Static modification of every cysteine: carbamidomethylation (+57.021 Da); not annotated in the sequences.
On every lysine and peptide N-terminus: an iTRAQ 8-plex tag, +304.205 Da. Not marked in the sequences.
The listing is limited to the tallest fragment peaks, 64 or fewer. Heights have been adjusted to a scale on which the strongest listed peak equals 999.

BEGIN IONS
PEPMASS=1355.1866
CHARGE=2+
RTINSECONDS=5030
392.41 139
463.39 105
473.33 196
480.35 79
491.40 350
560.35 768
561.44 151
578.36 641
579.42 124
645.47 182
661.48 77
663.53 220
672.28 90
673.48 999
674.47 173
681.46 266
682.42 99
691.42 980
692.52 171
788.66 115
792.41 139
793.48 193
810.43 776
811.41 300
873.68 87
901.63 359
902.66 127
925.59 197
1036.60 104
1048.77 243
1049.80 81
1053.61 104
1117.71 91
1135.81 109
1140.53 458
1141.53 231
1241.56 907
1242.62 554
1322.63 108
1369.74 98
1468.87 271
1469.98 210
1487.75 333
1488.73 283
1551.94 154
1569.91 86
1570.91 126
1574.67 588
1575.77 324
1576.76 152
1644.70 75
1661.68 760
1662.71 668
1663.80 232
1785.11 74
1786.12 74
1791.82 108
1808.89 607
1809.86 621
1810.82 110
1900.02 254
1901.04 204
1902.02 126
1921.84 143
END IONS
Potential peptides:
1. SVSLPIFSSFVTSQDENSASFR, confident
Formula: C113[13C]7H185N30[15N]O40 | Precursor mass error: -0.5 ppm | Bond coverage: 17 of 21 | Neutral mass: 2708.359 Da | Residues the ladder does not order: N17-S18, A19-R22
Interpreted peaks: 392.41 = b1 | 463.39 = a2 | 473.33 = b2-H2O | 480.35 = y4 | 491.40 = b2 | 560.35 = b3-H2O | 561.44 = b3-H2O M+1 | 578.36 = b3 | 579.42 = b3 M+1 | 663.53 = a4 | 673.48 = b4-H2O | 674.47 = b4-H2O M+1 | 681.46 = y6 | 682.42 = y6 M+1 | 691.42 = b4 | 692.52 = b4 M+1 | 788.66 = b5 | 792.41 = y7-H2O | 793.48 = y7-NH3 | 810.43 = y7 | 811.41 = y7 M+1 | 873.68 = a6 | 901.63 = b6 | 902.66 = b6 M+1 | 925.59 = y8 | 1048.77 = b7 | 1049.80 = b7 M+1 | 1053.61 = y9 | 1117.71 = b8-H2O | 1135.81 = b8 | 1140.53 = y10 | 1141.53 = y10 M+1 | 1241.56 = y11 | 1242.62 = y11 M+1 | 1322.63 = y12-H2O | 1369.74 = b10 | 1468.87 = b11 | 1469.98 = b11 M+1 | 1487.75 = y13 | 1488.73 = y13 M+1 | 1551.94 = b12-H2O | 1569.91 = b12 | 1574.67 = y14 | 1575.77 = y14 M+1 | 1644.70 = y15-NH3 | 1661.68 = y15 | 1662.71 = y15 M+1 | 1785.11 = b14 | 1786.12 = b14 M+1 | 1791.82 = y16-NH3 | 1808.89 = y16 | 1809.86 = y16 M+1 | 1900.02 = b15 | 1901.04 = b15 M+1 | 1921.84 = y17

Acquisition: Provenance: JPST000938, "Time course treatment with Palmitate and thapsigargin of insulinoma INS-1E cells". The sample comes from Rattus rattus. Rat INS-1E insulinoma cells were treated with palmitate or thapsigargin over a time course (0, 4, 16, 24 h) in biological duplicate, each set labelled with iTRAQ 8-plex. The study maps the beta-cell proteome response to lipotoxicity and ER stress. Sample details: material: INS-1E insulinoma cells; strain: INS-1E. Proteolysis was carried out with trypsin. The fragmentation method was CID, and the measurements were made on LTQ Orbitrap Velos. The fragment scans are low resolution (about ±0.5 m/z).